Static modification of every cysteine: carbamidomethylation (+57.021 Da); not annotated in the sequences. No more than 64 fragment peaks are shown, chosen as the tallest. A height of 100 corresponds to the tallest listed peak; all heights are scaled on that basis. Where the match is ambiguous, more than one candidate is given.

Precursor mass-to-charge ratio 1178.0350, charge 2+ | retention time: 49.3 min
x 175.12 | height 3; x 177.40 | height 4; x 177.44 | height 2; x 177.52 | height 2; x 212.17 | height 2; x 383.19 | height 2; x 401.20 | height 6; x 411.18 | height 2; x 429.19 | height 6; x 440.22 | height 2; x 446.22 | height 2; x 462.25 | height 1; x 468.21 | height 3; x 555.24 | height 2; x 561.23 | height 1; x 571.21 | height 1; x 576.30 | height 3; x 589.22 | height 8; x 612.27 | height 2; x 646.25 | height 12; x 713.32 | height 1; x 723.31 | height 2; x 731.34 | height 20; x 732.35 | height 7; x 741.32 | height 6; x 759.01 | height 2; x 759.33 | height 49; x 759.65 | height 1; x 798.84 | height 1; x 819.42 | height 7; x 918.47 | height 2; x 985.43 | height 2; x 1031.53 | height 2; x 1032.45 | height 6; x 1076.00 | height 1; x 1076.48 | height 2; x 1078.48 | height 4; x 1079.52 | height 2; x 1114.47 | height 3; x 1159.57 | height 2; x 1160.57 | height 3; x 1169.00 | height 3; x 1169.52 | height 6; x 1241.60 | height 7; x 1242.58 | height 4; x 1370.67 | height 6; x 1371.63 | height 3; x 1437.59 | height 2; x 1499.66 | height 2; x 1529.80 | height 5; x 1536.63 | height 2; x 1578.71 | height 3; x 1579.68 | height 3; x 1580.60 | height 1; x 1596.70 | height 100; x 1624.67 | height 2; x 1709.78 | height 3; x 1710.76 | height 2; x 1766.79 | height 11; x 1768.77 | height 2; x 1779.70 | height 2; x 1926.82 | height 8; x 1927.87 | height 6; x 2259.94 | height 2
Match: FGSHCGIPEEYCVSGVNTWR (confidence 99%)
Calculated mass: 2354.0208 Da
Share of listed intensity explained: 76%
Cleavages seen: 13 of 19
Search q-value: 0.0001
Source protein: Myoferlin (MYOF, Q9NZM1)
Protein positions: 1649-1668
Residues whose order the peaks leave open: F1-S3, Y11-C12, S14-V16, T18-W19
Explained peaks: y1 (175.12) | a4 (401.20) | b4-H2O (411.18) | b4 (429.19) | y3 (462.25) | b5-H2O (571.21) | y4 (576.30) | b5 (589.22) | b6 (646.25) | a7 (731.34) | b7-H2O (741.32) | b7 (759.33) | y13^2 (798.84) | y7 (819.42) | y8 (918.47) | b9 (985.43) | y17^2 (1032.45) | b10 (1114.47) | prec-H2O^2 (1169.00) | prec-NH3^2 (1169.52) | y10 (1241.60) | y12 (1499.66) | b13 (1536.63) | y13-H2O (1578.71) | y13-NH3 (1579.68) | y13 (1596.70) | y14 (1709.78) | y15 (1766.79) | y16 (1926.82)

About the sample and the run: This one is from Homo sapiens. The sample: strain: HK-2; material: cells; treatment: sodium oxalate. Protease used: trypsin. For these measurements the instrument was Q Exactive and fragmentation was done by HCD.